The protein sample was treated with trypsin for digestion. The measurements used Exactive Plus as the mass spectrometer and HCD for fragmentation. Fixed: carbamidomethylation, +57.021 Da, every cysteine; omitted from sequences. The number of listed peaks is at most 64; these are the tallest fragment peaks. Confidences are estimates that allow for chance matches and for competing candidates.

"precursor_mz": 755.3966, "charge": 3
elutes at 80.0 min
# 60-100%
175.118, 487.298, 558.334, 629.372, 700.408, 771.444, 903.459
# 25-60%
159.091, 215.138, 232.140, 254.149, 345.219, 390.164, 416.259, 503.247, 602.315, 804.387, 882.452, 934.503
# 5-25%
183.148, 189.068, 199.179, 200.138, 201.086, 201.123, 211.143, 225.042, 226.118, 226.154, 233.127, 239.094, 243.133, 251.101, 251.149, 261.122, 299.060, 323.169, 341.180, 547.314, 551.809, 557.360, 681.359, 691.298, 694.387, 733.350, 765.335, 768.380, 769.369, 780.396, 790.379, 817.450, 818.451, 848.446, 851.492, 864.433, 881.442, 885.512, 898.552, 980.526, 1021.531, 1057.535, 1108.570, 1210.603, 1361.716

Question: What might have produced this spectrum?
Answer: MGIPYEIVPGVSSYAAAAAAIGR
Posterior probability: 99%

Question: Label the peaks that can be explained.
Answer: y1 at 175.118, y2 at 232.140, y3 at 345.219, y4 at 416.259, y5 at 487.298, y6 at 558.334, y7 at 629.372, y8 at 700.408, y9 at 771.444, y10 at 934.503, y11 at 1021.531, y12 at 1108.570, y15 at 1361.716, y15^2 at 681.359, b2 at 189.068, b6 at 691.298, b7 at 804.387, b8 at 903.459, b10 at 1057.535, internal IP-CO at 183.148, internal IP at 211.143, internal EI-CO at 215.138, internal PY-CO at 233.127, internal EI at 243.133, internal SY at 251.101, internal VPG at 254.149, internal PY at 261.122, internal PGVS at 341.180, internal PYE at 390.164, internal IPYE at 503.247, internal PYEIV at 602.315

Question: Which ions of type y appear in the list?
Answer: y1, y2, y3, y4, y5, y6, y7, y8, y9, y10, y11, y12 and y15.